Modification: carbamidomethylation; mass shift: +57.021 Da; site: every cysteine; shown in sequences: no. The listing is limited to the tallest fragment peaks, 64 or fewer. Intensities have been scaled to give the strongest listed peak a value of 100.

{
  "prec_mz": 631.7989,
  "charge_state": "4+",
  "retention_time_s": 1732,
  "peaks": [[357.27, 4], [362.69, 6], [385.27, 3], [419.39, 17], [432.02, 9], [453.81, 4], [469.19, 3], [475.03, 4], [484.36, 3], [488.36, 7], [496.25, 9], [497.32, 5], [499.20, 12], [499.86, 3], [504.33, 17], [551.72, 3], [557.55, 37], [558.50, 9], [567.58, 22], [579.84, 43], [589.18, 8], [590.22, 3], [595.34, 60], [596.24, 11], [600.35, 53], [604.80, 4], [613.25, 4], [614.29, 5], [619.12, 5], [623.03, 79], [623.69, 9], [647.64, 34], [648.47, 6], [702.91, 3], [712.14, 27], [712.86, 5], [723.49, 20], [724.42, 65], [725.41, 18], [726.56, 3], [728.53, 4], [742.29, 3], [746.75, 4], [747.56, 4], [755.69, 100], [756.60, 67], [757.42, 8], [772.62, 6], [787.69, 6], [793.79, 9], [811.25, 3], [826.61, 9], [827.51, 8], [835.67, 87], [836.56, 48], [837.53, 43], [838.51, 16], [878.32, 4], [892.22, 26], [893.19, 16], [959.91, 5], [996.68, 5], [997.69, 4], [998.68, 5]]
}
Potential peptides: {"EEVRVEICSECHPFYTGRQK": "almost certain, 99%"}
Theoretical neutral mass: 2523.1635 Da
Mass error: +1.2 ppm
Share of listed intensity explained: 47%
Backbone bonds with an ion: 8 of 19
Source protein: Large ribosomal subunit protein bL31 (rpmE, Q03223)
Position in protein: 29-48
Precursor neutral mass: 2523.166 Da
Order not shown by the fragments: E1-V5, H12-T16, G17-K20
Peak identities: 755.69 (y12^2) | 835.67 (y13^2) | 724.42 (b6-18) | 595.34 (b5-18 or y14^3) | 557.55 (y13^3) | 647.64 (y10^2) | 712.14 (y11^2) | 892.22 (y14^2) | 567.58 (y9^2) | 725.41 (b6-18 iso1) | 504.33 (y12^3 or b12-18^3) | 496.25 (b4-18) | 432.02 (y10^3) | 488.36 (y4) | 613.25 (b5) | 742.29 (b6)

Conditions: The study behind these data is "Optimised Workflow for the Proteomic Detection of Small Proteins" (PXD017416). The specimen is from Bacillus subtilis subsp. subtilis str. 168. Sample conditions: strain: 168 trp+; material: cells (intracellular proteins); extract: Lys-C digest; method: LTQ Orbitrap Elite, CID. How were the ions fragmented? By CID. Expect fragment mass errors of up to 0.5 m/z.